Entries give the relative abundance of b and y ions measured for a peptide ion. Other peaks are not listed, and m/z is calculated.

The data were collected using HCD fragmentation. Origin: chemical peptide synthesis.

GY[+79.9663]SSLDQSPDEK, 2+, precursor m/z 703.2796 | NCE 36
pk 147.113 0.10 (y1)
pk 276.155 0.39 (y2)
pk 301.058 0.96 (b2)
pk 388.090 0.34 (b3)
pk 391.182 0.12 (y3)
pk 475.122 0.06 (b4)
pk 488.235 1.00 (y4)
pk 575.267 0.48 (y5)
pk 703.326 0.28 (y6)
pk 818.353 0.47 (y7)
pk 931.437 0.21 (y8)
pk 1018.469 0.18 (y9)
pk 1105.501 0.23 (y10)

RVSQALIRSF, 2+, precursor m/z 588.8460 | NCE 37
pk 166.086 0.39 (y1)
pk 253.118 0.39 (y2)
pk 256.177 0.06 (b2)
pk 271.656 0.11 (b5++)
pk 328.198 0.06 (b6++)
pk 343.209 0.06 (b3)
pk 409.219 0.11 (y3)
pk 462.791 0.83 (b8++)
pk 471.267 0.22 (b4)
pk 506.307 0.28 (b9++)
pk 522.303 0.11 (y4)
pk 542.305 0.61 (b5)
pk 635.388 0.11 (y5)
pk 655.389 1.00 (b6)
pk 706.425 0.28 (y6)
pk 768.473 0.61 (b7)
pk 834.483 0.17 (y7)
pk 921.515 0.72 (y8)
pk 1020.584 0.39 (y9)

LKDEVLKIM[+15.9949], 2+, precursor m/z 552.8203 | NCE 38
pk 166.053 0.48 (y1)
pk 242.186 1.00 (b2)
pk 279.137 0.57 (y2)
pk 357.213 0.29 (b3)
pk 407.232 0.95 (y3)
pk 496.278 0.24 (y8++)
pk 520.316 0.47 (y4)
pk 585.324 0.28 (b5)
pk 619.385 0.21 (y5)
pk 698.408 0.50 (b6)
pk 748.427 0.19 (y6)
pk 863.454 0.48 (y7)

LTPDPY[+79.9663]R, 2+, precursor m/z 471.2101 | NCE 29
pk 175.119 0.03 (y1)
pk 215.139 0.16 (b2)
pk 364.144 1.00 (y5++)
pk 414.668 0.05 (y6++)
pk 418.149 0.01 (y2)
pk 515.201 0.87 (y3)
pk 630.228 0.17 (y4)
pk 727.281 0.50 (y5)
pk 828.329 0.01 (y6)

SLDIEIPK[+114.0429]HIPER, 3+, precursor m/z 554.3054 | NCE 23
pk 201.123 0.18 (b2)
pk 316.150 0.14 (b3)
pk 401.214 0.04 (y3)
pk 429.234 0.03 (b4)
pk 495.778 0.19 (y7++)
pk 514.298 0.01 (y4)
pk 552.320 0.11 (y8++)
pk 558.277 0.04 (b5)
pk 574.309 0.01 (b9++)
pk 616.841 0.28 (y9++)
pk 630.851 0.01 (b10++)
pk 671.361 0.01 (b6)
pk 673.383 0.21 (y10++)
pk 730.896 1.00 (y11++)
pk 787.438 0.01 (y12++)
pk 990.548 0.03 (y7)

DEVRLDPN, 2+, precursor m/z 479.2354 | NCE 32
pk 133.061 0.04 (y1)
pk 230.114 0.30 (y2)
pk 245.077 0.21 (b2)
pk 364.682 0.06 (b6++)
pk 500.246 0.13 (b4)
pk 613.330 0.07 (b5)
pk 614.326 0.11 (y5)
pk 713.394 0.24 (y6)
pk 728.357 1.00 (b6)

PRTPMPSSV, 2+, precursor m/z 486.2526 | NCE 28
pk 118.086 0.12 (y1)
pk 205.118 0.32 (y2)
pk 254.161 0.05 (b2)
pk 292.150 0.09 (y3)
pk 340.681 0.09 (b6++)
pk 355.209 0.04 (b3)
pk 384.197 0.07 (b7++)
pk 389.203 0.29 (y4)
pk 427.713 0.04 (b8++)
pk 583.302 1.00 (b5)
pk 617.296 0.01 (y6)
pk 718.344 0.01 (y7)
pk 767.387 0.30 (b7)
pk 854.419 0.14 (b8)